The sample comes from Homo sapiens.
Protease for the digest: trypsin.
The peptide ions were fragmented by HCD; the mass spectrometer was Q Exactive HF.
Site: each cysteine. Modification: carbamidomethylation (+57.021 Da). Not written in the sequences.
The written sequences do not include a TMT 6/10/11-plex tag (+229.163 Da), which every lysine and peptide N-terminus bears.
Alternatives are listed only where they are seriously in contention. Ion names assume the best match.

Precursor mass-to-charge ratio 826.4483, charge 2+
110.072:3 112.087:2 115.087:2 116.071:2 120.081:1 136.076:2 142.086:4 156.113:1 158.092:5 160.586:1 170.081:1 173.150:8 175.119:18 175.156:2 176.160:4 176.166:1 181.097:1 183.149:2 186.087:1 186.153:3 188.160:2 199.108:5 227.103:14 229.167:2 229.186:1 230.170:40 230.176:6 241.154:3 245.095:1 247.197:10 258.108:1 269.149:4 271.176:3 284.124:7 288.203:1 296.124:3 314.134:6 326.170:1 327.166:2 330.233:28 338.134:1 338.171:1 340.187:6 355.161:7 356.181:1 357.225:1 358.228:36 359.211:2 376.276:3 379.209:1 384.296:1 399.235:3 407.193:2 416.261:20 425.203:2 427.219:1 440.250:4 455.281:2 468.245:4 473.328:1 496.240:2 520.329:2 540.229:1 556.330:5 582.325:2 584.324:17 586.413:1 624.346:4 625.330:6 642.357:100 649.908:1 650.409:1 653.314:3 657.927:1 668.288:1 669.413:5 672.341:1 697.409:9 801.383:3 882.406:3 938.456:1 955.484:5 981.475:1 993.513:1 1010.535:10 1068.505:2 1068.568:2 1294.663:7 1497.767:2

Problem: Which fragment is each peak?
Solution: y1 175.119; y2 288.203; y4 416.261; y6 642.357; y9 955.484; y10 1068.568; y12 1294.663; b1 358.228; b2 455.281; b3 584.324; b4 697.409; b7 1010.535; y1-NH3 158.092; y2-NH3 271.176; y4-NH3 399.235; y6-H2O 624.346; y6-NH3 625.330; y9-NH3 938.456; b7-NH3 993.513; a1 330.233; a3 556.330; a4 669.413; int. PT-H2O 181.097; int. PT 199.108; int. PE 227.103; int. EGA 258.108; int. PEG 284.124; int. PTD-H2O 296.124; int. PTD 314.134; int. PEL 340.187; int. PEGA 355.161; int. LPTD 427.219; int. PEGAL 468.245; int. PTDPE 540.229; int. PELPTD 653.314; imm R-NH3 112.087; tag ion 230.170

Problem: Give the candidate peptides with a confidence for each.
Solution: {"QPELPTDPEGALR": "very strong"}

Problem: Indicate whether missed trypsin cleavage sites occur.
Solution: No missed sites.

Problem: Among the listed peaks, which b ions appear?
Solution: b1, b2, b3, b4 and b7.